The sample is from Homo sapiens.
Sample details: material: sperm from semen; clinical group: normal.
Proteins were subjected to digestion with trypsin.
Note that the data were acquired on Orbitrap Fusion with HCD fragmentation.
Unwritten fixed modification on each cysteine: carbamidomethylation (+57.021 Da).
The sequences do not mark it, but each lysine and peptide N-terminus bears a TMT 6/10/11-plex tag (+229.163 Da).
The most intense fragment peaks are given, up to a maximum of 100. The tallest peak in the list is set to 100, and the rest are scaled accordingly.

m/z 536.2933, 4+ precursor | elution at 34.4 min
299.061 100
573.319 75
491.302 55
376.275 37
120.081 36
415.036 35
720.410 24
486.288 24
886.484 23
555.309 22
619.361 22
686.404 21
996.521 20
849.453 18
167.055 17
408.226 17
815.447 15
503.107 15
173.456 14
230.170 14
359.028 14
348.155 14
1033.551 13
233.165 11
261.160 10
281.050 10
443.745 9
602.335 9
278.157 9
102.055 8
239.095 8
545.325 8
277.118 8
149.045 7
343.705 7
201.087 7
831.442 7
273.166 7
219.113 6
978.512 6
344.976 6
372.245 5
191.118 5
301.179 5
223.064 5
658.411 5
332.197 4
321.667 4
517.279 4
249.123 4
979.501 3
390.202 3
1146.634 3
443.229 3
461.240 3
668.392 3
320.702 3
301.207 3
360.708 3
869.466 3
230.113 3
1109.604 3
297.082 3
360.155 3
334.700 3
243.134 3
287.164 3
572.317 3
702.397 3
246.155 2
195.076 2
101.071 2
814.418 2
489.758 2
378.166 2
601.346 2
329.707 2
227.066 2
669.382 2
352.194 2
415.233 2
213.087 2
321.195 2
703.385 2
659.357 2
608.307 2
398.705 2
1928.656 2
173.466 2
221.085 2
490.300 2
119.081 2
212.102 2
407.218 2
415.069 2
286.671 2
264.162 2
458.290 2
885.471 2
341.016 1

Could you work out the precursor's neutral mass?
2141.144 Da; that is (m/z − 1.00728) times 4.

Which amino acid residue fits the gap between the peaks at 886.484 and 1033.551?
gap=147.067; residue=phenylalanine (F); residue mass=147.068

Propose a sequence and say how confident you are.
AANSLEAFIFETQDK (near certain)

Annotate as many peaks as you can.
y1 = 376.275 | y2 = 491.302 | y2(2+) = 246.155 | y3 = 619.361 | y4 = 720.410 | y4(2+) = 360.708 | y5 = 849.453 | y6 = 996.521 | y7 = 1109.604 | y7(2+) = 555.309 | y14(4+) = 461.240 | b1 = 301.207 | b2 = 372.245 | b3 = 486.288 | b4 = 573.319 | b5 = 686.404 | b6 = 815.447 | b7 = 886.484 | b8 = 1033.551 | b9 = 1146.634 | y3-H2O = 601.346 | y3-NH3 = 602.335 | y3-H2O(2+) = 301.179 | y4-H2O = 702.397 | y4-NH3 = 703.385 | y4-NH3(2+) = 352.194 | y5-H2O = 831.442 | y6-H2O = 978.512 | y6-NH3 = 979.501 | y6-H2O(2+) = 489.758 | b5-H2O = 668.392 | b5-NH3 = 669.382 | a3 = 458.290 | a4 = 545.325 | a5 = 658.411 | internal AF-CO = 191.118 | internal EA = 201.087 | internal TQ-H2O = 212.102 | internal AF = 219.113 | internal TQ = 230.113 | internal FI-CO = 233.165 | internal LE = 243.134 | internal FE-CO = 249.123 | internal FI = 261.160 | internal FE = 277.118 | internal AFI = 332.197 | internal EAF = 348.155 | internal FET-H2O = 360.155 | internal FET = 378.166 | internal IFE = 390.202 | internal FIF = 408.226 | immonium Q = 101.071 | immonium E = 102.055 | immonium F = 120.081 | cleaved tag = 230.170